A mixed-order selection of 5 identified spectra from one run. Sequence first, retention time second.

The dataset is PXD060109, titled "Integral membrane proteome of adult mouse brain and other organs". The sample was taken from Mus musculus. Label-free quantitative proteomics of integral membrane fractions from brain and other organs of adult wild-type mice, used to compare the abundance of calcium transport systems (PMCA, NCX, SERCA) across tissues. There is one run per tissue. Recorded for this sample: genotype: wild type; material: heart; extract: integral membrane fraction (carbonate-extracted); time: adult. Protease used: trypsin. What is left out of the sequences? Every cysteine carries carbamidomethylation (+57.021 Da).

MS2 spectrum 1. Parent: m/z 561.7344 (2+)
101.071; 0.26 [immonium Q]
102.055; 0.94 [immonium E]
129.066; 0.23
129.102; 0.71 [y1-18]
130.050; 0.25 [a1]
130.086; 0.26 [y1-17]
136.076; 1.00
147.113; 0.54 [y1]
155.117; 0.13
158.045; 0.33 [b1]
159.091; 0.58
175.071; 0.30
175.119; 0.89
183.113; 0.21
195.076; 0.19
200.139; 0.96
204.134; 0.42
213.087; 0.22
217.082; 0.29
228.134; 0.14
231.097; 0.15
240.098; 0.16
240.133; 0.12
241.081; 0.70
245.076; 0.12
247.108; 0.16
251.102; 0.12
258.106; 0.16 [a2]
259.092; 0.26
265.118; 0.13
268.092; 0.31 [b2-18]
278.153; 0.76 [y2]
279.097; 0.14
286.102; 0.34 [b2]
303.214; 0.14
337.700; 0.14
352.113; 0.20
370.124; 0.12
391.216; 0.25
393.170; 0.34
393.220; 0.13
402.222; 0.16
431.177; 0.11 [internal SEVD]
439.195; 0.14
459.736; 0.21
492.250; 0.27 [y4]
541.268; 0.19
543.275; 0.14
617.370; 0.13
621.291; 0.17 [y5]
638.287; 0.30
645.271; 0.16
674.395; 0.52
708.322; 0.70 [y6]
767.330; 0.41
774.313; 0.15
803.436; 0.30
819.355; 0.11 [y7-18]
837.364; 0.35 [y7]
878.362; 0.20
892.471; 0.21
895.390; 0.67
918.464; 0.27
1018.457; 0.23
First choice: [+27.9949]-EQESEVDMK
ID confidence: 85%
Could also be: something else - 15%
Recorded at 46.6 min

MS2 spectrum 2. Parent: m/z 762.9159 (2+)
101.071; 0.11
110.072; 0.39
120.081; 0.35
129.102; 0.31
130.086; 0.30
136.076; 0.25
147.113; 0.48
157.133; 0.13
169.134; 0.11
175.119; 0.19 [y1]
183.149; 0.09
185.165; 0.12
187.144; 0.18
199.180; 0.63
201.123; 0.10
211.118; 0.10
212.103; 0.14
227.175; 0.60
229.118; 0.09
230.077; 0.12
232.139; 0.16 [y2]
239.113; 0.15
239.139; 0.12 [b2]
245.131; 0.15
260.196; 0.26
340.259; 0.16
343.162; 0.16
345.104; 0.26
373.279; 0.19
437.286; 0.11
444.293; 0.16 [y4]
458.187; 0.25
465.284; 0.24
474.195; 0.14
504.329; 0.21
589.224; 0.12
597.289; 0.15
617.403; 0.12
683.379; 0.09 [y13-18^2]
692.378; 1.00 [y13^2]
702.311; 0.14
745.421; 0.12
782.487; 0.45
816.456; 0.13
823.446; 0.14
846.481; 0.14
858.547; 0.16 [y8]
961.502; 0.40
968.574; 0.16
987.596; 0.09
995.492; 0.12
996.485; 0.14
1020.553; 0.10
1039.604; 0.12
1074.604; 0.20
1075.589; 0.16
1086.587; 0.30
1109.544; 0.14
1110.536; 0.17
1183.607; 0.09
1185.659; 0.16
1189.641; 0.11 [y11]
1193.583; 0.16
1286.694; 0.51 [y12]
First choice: [+27.9949]-IPPDSETTLVLVGR
ID confidence: 85%
Could also be: something else - 15%
Recorded at 121.3 min

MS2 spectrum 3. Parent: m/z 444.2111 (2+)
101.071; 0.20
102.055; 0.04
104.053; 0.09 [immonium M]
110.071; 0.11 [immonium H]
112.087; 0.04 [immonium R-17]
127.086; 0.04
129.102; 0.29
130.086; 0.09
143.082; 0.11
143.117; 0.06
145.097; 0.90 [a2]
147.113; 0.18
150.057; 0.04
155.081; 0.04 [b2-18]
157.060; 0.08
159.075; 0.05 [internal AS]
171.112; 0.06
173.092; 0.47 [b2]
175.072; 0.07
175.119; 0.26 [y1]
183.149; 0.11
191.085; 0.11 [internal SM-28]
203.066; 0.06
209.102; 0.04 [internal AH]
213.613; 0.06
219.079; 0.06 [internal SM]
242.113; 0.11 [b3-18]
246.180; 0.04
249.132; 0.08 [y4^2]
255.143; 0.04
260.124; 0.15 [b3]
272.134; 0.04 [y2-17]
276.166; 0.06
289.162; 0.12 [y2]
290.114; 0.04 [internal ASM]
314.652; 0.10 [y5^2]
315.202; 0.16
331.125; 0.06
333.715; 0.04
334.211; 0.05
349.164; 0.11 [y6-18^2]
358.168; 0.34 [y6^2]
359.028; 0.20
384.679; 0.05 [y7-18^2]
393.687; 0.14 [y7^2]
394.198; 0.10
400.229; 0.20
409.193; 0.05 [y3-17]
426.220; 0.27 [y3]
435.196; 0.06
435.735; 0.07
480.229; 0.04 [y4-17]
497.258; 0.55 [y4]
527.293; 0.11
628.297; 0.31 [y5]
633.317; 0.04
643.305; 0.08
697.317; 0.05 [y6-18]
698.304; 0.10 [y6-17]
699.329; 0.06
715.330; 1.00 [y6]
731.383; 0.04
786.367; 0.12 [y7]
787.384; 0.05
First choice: TASMAHNR
ID confidence: 99%
Recorded at 24.9 min

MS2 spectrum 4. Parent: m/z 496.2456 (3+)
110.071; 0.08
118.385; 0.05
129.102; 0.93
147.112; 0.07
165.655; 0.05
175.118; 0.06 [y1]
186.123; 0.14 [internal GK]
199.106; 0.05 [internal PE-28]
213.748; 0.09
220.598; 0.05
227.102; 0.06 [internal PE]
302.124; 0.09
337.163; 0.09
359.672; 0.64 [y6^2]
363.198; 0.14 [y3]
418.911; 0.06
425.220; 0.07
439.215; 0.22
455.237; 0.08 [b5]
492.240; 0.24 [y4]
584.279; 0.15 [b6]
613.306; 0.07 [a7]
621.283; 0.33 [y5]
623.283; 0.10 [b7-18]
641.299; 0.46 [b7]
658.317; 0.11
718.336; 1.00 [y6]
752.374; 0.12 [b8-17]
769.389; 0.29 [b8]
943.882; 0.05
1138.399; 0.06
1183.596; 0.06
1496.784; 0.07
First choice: RPGGSQ[+0.9840]GKPEETSR
ID confidence: 98%
Recorded at 15.6 min

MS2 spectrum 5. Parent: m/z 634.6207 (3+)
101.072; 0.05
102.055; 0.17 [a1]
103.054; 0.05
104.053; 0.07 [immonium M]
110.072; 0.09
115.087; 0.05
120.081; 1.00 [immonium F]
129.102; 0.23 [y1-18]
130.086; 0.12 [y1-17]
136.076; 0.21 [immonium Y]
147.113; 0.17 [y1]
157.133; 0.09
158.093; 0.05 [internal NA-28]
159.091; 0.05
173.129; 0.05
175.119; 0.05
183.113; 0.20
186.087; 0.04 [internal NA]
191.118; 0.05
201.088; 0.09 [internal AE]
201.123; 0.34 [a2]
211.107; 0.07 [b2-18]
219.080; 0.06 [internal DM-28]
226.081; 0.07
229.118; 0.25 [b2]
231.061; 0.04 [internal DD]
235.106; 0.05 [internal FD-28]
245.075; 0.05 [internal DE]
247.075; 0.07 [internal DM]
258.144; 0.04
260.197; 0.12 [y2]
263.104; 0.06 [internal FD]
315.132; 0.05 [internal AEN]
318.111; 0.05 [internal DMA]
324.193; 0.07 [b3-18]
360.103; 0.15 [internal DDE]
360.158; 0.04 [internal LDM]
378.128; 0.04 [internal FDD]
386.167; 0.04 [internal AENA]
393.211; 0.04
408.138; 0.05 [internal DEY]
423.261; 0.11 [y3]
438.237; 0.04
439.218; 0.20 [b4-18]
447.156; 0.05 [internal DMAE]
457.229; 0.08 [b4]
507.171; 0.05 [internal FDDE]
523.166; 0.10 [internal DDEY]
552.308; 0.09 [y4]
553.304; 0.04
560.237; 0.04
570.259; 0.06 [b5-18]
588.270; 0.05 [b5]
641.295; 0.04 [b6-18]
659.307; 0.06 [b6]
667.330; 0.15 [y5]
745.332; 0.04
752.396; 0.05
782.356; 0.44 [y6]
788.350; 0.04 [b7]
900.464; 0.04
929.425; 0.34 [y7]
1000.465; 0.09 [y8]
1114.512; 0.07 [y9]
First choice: EVLDMAENAFDDEYLK
ID confidence: 99%
Recorded at 126.2 min